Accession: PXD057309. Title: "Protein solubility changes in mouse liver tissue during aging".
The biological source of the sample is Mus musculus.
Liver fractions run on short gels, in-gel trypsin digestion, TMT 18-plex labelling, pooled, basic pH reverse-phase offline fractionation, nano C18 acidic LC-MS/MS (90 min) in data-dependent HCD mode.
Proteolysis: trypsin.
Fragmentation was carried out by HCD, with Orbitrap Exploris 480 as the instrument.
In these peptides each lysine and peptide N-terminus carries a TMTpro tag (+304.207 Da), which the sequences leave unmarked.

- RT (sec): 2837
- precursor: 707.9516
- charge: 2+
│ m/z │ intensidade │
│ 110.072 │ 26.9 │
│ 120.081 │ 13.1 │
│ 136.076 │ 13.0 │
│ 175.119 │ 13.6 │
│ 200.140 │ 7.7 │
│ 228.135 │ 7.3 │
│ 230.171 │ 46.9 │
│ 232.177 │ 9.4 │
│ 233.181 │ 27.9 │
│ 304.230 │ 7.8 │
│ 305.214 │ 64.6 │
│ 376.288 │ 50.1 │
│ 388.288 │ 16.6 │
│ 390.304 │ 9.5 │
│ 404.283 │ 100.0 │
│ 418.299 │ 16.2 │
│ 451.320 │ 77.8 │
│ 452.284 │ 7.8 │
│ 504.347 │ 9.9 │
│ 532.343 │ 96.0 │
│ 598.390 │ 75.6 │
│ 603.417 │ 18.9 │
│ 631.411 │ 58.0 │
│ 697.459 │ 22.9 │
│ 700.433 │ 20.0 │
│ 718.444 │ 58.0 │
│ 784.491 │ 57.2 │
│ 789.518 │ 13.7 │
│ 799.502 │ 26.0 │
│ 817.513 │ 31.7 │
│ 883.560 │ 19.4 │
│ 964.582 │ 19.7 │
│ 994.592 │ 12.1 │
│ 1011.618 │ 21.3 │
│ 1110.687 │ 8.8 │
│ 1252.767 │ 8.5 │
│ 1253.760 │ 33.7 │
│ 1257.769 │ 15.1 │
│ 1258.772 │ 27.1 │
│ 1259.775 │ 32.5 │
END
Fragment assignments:
451.320	y1 +K
598.390	y2 +F
697.459	y3 +V
784.491	y4 +S
883.560	y5 +V
1011.618	y6 +Q
404.283	b1 +V
532.343	b2 +Q
631.411	b3 +V
718.444	b4 +S
817.513	b5 +V
964.582	b6 +F
994.592	y6-NH3
700.433	b4-H2O
799.502	b5-H2O
376.288	a1
504.347	a2
603.417	a3
789.518	a5
200.140	int QV-CO
228.135	int QV
120.081	immonium F
305.214	cleaved tag
Possible sequences: {"VQVSVFK": 0.99}
Chemical formula: C54[13C]14H113N11[15N]4O16 | Error: +3.2 ppm | Species: Mus musculus | Neutral mass: 1413.889 Da | Residues whose order the peaks leave open: none